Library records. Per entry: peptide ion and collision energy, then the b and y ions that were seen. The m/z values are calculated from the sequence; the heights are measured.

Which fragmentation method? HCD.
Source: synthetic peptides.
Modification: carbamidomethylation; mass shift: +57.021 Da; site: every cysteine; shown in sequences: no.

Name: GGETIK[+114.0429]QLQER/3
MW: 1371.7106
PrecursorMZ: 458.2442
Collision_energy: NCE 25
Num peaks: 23
115.050 26 b2
175.119 11 y1
216.614 2 y3²⁺
244.093 16 b3
273.156 8 y4²⁺
304.162 25 y2
337.185 4 y5²⁺
345.140 17 b4
350.685 6 b6²⁺
414.714 4 b7²⁺
432.220 100 y3
458.254 93 y6²⁺
471.256 1 b8²⁺
514.796 39 y7²⁺
545.304 83 y4
565.320 47 y8²⁺
629.841 12 y9²⁺
658.352 2 y10²⁺
673.363 52 y5
700.362 10 b6
828.421 12 b7
915.501 14 y6
941.505 1 b8

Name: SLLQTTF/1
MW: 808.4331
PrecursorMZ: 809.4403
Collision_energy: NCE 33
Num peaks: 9
166.086 12 y1
201.123 100 b2
267.134 22 y2
314.207 56 b3
368.182 10 y3
442.266 13 b4
496.240 11 y4
543.314 11 b5
609.324 5 y5

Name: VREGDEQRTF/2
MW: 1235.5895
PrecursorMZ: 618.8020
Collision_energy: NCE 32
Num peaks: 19
166.086 10 y1
256.177 13 b2
267.134 15 y2
343.659 1 b6²⁺
385.219 7 b3
407.688 2 b7²⁺
423.235 5 y3
442.241 3 b4
485.739 50 b8²⁺
536.263 18 b9²⁺
551.294 60 y4
557.268 100 b5
569.268 9 y9²⁺
680.336 74 y5
686.310 53 b6
795.363 4 y6
814.369 13 b7
852.385 23 y7
981.427 45 y8

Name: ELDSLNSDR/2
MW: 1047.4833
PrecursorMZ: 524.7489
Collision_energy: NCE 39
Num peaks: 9
175.119 65 y1
243.134 7 b2
290.146 8 y2
377.178 29 y3
491.221 100 y4
604.305 43 y5
691.337 77 y6
806.364 91 y7
919.448 3 y8

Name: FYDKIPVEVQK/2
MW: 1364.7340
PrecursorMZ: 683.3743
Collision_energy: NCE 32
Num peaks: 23
147.113 8 y1
275.171 11 y2
311.139 11 b2
374.240 12 y3
426.166 16 b3
470.795 2 y8²⁺
496.758 2 b8²⁺
503.282 10 y4
528.308 2 y9²⁺
554.261 13 b4
602.351 2 y5
609.840 4 y10²⁺
667.345 35 b5
699.404 100 y6
764.398 1 b6
812.488 20 y7
863.466 2 b7
940.583 7 y8
992.509 6 b8
1055.609 15 y9
1091.577 3 b9
1218.673 1 y10
1219.636 2 b10

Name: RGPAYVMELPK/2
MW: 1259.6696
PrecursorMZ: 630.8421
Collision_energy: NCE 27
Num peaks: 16
147.113 6 y1
244.166 100 y2
322.679 1 b6²⁺
357.250 13 y3
388.200 3 b7²⁺
452.721 9 b8²⁺
486.292 2 y4
509.263 2 b9²⁺
545.283 2 b5
617.333 3 y5
644.352 10 b6
716.401 1 y6
775.392 7 b7
904.435 44 b8
1017.519 80 b9
1104.576 2 y10

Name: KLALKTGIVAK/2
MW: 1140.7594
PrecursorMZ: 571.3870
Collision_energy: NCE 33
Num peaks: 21
147.113 57 y1
218.150 53 y2
242.186 18 b2
244.166 100 y5²⁺
313.223 12 b3
317.218 20 y3
426.307 16 b4
450.797 16 y9²⁺
487.324 16 y5
507.340 22 y10²⁺
554.402 10 b5
588.372 43 y6
655.450 8 b6
712.472 6 b7
716.466 43 y7
825.556 20 b8
829.551 35 y8
900.588 92 y9
924.624 26 b9
995.661 20 b10
1013.672 39 y10

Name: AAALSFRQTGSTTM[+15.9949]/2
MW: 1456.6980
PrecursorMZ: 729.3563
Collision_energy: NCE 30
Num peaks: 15
143.081 21 b2
166.053 100 y1
214.119 71 b3
267.101 99 y2
368.149 13 y3
717.404 16 b7
845.463 14 b8
897.409 15 y8
946.510 28 b9
1003.532 32 b10
1044.478 25 y9
1090.564 30 b11
1131.510 58 y10
1191.612 50 b12
1292.659 21 b13

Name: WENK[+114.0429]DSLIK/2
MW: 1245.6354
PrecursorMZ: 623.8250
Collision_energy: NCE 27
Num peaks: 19
147.113 53 y1
260.197 26 y2
316.129 43 b2
373.281 6 y3
409.243 3 y6²⁺
430.172 6 b3
460.313 30 y4
466.264 14 y7²⁺
494.230 1 b7²⁺
530.785 6 y8²⁺
575.340 30 y5
672.310 10 b4
787.337 9 b5
817.478 18 y6
874.369 2 b6
931.521 100 y7
987.453 17 b7
1060.563 42 y8
1100.537 15 b8

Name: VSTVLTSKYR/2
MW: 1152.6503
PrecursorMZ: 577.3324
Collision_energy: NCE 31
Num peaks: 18
175.119 8 y1
187.108 17 b2
288.155 18 b3
327.682 3 y5²⁺
338.182 8 y2
384.224 22 y6²⁺
387.224 12 b4
433.758 21 y7²⁺
466.277 10 y3
484.282 57 y8²⁺
500.308 3 b5
527.798 73 y9²⁺
553.309 30 y4
654.357 87 y5
767.441 100 y6
866.509 27 y7
967.557 25 y8
1054.589 14 y9

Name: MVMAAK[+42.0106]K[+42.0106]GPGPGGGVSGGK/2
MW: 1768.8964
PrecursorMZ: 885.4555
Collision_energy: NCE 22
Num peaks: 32
147.113 2 y1
204.134 4 y2
231.116 5 b2
261.156 12 y3
348.188 22 y4
362.157 6 b3
433.194 7 b4
447.256 2 y5
561.299 4 y7
618.321 2 y8
633.844 7 y14²⁺
669.362 7 y15²⁺
674.336 22 b6
704.881 19 y16²⁺
715.373 14 y9
770.401 32 y17²⁺
772.395 4 y10
844.442 57 b7
869.448 50 y11
901.463 33 b8
926.469 100 y12
1055.538 8 b10
1096.575 36 y13
1209.612 3 b12
1266.680 19 y14
1337.717 11 y15
1408.754 6 y16
1422.723 11 b15
1509.755 5 b16
1539.795 3 y17
1566.777 2 b17
1623.798 2 b18

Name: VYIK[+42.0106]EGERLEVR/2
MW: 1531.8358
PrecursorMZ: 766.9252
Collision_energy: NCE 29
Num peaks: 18
175.119 35 y1
263.139 20 b2
274.187 97 y2
429.743 25 y7²⁺
509.272 3 b8²⁺
516.314 4 y4
546.329 3 b4
579.317 3 y9²⁺
630.335 8 b10²⁺
635.859 9 y10²⁺
672.415 16 y5
675.371 3 b5
717.391 5 y11²⁺
858.479 4 y7
1017.536 3 b8
1259.663 100 b10
1270.711 3 y10
1358.731 21 b11

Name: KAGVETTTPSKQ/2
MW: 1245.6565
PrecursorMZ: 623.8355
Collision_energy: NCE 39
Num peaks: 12
147.076 77 y1
200.139 15 b2
275.171 77 y2
356.229 27 b4
362.203 23 y3
459.256 100 y4
485.272 19 b5
560.304 19 y5
586.320 19 b6
788.415 69 b8
1047.532 27 y10
1118.569 15 y11